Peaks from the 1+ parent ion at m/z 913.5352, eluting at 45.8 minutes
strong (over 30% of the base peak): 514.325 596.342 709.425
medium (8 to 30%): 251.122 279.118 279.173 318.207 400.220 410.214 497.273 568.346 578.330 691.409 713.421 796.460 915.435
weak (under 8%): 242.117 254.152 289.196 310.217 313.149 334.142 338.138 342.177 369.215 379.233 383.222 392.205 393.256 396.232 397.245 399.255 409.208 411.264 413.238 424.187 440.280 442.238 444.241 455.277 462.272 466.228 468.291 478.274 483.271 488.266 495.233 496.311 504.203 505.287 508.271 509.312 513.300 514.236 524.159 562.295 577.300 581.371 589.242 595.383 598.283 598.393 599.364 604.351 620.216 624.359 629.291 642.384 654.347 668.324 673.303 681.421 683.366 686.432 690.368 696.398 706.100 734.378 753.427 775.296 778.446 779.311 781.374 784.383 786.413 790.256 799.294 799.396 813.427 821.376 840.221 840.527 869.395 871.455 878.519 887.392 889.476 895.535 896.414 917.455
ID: TVAQPVLSV, 0.99
PTMs: none
Molecular formula: C41H72N10O13
Calculated monoisotopic mass: 912.5280 Da
Protein: Proton-coupled zinc antiporter SLC30A2 (SLC30A2, Q9BRI3)
Residues: 312-320
Species: Homo sapiens
Observed mass: 912.528 Da
Marked peaks: PVL internal at 310.217, y3 at 318.207, VAQP internal at 396.232, PVLS internal at 397.245, y4-18 at 399.255, b4 at 400.220, y5-18 at 496.311, b5 at 497.273, y5 at 514.325, a6 at 568.346, b6-18 at 578.330, b6 at 596.342, y6 at 642.384, b7-18 at 691.409, y7-17 at 696.398, b7 at 709.425, y7 at 713.421, b8-18 at 778.446, b8 at 796.460, p-18 at 895.535

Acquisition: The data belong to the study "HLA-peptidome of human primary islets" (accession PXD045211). Sample origin: Homo sapiens. Sample conditions: material: pancreatic islets; clinical group: non-diabetic donor; treatment: none (untreated); extract: HLA class I-bound peptides (W6/32 immunoprecipitation). Protease: none. Data were collected on timsTOF SCP.